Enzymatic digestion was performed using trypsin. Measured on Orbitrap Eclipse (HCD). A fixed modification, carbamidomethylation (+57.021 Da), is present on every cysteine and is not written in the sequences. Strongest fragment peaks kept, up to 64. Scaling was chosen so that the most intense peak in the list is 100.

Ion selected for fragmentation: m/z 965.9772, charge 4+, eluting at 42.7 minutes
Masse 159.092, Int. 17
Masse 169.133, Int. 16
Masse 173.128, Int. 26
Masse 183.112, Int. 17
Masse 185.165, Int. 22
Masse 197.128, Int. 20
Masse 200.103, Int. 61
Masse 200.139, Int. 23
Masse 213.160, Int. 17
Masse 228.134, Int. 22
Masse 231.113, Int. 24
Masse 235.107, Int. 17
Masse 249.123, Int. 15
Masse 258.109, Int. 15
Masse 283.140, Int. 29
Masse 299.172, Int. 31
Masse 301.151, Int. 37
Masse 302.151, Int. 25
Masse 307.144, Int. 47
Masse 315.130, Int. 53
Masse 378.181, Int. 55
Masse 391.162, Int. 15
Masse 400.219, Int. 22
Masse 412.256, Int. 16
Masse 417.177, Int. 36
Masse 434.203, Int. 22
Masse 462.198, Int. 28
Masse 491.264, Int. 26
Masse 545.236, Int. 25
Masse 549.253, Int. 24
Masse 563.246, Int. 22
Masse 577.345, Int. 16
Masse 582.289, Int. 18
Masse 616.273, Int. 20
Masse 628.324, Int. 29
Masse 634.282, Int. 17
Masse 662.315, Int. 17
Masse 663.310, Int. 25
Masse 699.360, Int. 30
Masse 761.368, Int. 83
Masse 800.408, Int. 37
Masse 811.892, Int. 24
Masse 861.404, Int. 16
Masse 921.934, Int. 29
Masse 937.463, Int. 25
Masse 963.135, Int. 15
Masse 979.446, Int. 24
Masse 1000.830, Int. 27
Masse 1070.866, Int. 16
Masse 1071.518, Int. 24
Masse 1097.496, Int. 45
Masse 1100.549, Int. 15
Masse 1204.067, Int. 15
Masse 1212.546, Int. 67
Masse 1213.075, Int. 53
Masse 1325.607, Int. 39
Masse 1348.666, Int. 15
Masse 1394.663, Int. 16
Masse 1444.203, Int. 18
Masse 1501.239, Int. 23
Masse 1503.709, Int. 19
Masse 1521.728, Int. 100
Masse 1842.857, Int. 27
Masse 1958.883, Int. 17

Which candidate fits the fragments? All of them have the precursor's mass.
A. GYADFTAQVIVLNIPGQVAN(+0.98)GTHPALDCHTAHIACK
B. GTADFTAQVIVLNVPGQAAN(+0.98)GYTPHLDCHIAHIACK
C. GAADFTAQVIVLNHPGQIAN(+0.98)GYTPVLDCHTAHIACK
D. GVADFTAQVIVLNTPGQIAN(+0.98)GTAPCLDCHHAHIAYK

C

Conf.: 98%
Identified fragments: y13 1521.73 | y13^2+ 761.37 | b3 200.10 | y3 378.18 | b4 315.13 | y2 307.14 | y9 1097.50 | y11 1325.61 | internal TAQ 301.15 | y7 800.41 | internal AQV 299.17 | y6 699.36 | y5 628.32 | y16^2+ 921.93 | internal PGQ 283.14 | b5 462.20 | y16 1842.86 | y27^3+ 1000.83 | y4 491.26 | b6-H2O 545.24 | y11^2+ 663.31 | y8 937.46 | y9^2+ 549.25 | y17^2+ 979.45 | y14^2+ 811.89 | y19^2+ 1071.52 | internal FT-H2O 231.11 | internal QV-CO 200.14 | internal TAQV 400.22 | b6 563.25 | internal QV 228.13 | internal VI-CO 185.17 | a5 434.20 | internal PV 197.13 | b7-H2O 616.27 | y13-H2O 1503.71 | y26^2+ 1444.20 | internal PGQIAN(+0.98) 582.29 | b7 634.28 | internal VI 213.16 | internal PV-CO 169.13 | y25^2+ 1394.66 | internal AQVI 412.26 | b9 861.40 | y26^3+ 963.14 | internal FT 249.12 | internal AAD 258.11 | y22-NH3^2+ 1204.07